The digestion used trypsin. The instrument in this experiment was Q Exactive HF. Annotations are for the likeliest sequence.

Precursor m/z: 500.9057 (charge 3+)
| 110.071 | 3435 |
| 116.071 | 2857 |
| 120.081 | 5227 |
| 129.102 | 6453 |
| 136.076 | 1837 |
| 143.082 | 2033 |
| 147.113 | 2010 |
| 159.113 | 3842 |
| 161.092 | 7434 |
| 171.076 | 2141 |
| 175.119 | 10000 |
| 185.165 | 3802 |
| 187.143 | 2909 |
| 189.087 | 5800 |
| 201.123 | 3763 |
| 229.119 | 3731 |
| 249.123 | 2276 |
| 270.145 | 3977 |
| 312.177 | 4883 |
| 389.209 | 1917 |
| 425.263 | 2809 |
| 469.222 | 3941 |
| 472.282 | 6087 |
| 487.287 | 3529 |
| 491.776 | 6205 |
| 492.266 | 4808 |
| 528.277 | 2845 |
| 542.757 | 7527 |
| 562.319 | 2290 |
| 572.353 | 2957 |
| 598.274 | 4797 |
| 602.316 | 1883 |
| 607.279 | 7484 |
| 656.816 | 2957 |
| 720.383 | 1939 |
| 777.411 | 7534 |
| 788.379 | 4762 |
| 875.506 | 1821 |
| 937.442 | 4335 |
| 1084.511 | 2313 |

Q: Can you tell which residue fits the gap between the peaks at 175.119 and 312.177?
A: For a gap of 137.058, the match is histidine (H), with residue mass 137.059.

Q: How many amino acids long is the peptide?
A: The peptide has 13 residues.

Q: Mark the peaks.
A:
mz,ion
110.071,imm(H)
120.081,imm(F)
161.092,a2
171.076,b2-H2O
175.119,y1
189.087,b2
201.123,internal VE-CO
229.119,internal VE
270.145,b3-H2O
312.177,y2
389.209,y7^2
425.263,y3
469.222,y8^2
542.757,y9^2
562.319,y4
598.274,y10-H2O^2
607.279,y10^2
656.816,y11^2
720.383,y6
777.411,y7
937.442,y8
1084.511,y9

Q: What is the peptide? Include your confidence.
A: TSVEFC(cam)GGTHLHR 99%

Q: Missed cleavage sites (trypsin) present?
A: No missed cleavages.